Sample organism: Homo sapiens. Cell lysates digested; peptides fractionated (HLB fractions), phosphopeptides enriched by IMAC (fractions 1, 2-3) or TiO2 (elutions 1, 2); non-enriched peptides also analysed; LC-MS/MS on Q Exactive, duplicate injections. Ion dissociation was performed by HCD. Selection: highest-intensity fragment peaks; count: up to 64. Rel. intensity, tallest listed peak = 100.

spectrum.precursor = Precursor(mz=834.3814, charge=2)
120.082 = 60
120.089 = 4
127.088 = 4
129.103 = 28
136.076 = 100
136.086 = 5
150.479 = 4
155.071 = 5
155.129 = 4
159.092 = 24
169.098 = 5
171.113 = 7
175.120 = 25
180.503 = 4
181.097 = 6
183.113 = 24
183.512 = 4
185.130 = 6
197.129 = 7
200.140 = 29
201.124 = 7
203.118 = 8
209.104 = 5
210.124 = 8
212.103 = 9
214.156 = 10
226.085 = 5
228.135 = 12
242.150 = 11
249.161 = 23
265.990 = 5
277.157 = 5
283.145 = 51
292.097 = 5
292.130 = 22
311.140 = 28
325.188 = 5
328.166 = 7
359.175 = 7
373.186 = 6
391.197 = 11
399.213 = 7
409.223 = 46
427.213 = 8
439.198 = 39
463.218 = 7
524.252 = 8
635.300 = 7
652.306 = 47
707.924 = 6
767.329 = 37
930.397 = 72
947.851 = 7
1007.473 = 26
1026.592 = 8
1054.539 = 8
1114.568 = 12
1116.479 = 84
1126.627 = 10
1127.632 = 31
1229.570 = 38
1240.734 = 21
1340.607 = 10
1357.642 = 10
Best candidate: FYQLWYDQDYAR
How sure: 99%
Mods: none
Formula: C80H102N18O22
Precursor error: +4.0 ppm
Matched intensity: 63%
Bonds covered: 9 of 11
Species: Homo sapiens
Explained peaks: 136.076 -> Y immonium, 1116.479 -> y8, 930.397 -> y7, 120.082 -> F immonium, 283.145 -> a2, 652.306 -> y5, 409.223 -> y3, 439.198 -> b3, 1229.570 -> y9, 767.329 -> y6, 311.140 -> b2, 175.120 -> y1, 159.092 -> W immonium, 292.130 -> int YQ, 242.150 -> int QL, 1340.607 -> y10-NH3, 1357.642 -> y10, 214.156 -> int QL-CO, 524.252 -> y4